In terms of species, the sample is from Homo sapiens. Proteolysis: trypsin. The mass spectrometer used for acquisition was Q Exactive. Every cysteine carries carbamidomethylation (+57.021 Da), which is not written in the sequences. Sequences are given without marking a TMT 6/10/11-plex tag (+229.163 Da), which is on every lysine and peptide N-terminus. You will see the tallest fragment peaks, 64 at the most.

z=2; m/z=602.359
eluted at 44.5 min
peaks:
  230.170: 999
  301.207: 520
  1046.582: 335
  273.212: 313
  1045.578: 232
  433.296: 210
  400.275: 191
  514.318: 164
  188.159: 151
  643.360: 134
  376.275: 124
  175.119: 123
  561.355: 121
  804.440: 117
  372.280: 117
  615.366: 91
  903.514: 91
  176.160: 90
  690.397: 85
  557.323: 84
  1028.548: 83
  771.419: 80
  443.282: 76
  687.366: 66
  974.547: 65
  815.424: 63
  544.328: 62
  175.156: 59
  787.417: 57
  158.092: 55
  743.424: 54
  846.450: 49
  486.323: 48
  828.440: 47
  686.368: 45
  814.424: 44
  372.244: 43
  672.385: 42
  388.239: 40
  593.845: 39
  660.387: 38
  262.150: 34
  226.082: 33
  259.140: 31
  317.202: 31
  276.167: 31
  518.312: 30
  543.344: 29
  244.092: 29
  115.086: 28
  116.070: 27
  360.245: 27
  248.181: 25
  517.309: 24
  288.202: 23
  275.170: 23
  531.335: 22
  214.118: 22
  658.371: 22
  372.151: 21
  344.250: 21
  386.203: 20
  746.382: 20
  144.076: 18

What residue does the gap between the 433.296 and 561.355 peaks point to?
The interval measures 128.059 and matches glutamine (Q), residue mass 128.059.

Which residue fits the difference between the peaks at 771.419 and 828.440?
A difference of 57.021 is observed; it matches glycine (G), residue mass 57.021.

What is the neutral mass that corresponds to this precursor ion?
A neutral mass of 1202.703 Da follows from (m/z − 1.00728) × 2.

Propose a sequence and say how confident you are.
{"AVNEQGK": "99%"}

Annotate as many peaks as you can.
376.28 = y1, 433.30 = y2, 561.36 = y3, 690.40 = y4, 804.44 = y5, 903.51 = y6, 301.21 = b1, 400.28 = b2, 514.32 = b3, 643.36 = b4, 771.42 = b5, 828.44 = b6, 543.34 = y3-H2O, 544.33 = y3-NH3, 672.39 = y4-H2O, 787.42 = y5-NH3, 273.21 = a1, 372.28 = a2, 486.32 = a3, 615.37 = a4, 743.42 = a5, 593.85 = precursor-NH3^2, 214.12 = internal VN, 226.08 = internal NE-H2O, 244.09 = internal NE, 372.15 = internal NEQ, 230.17 = whole tag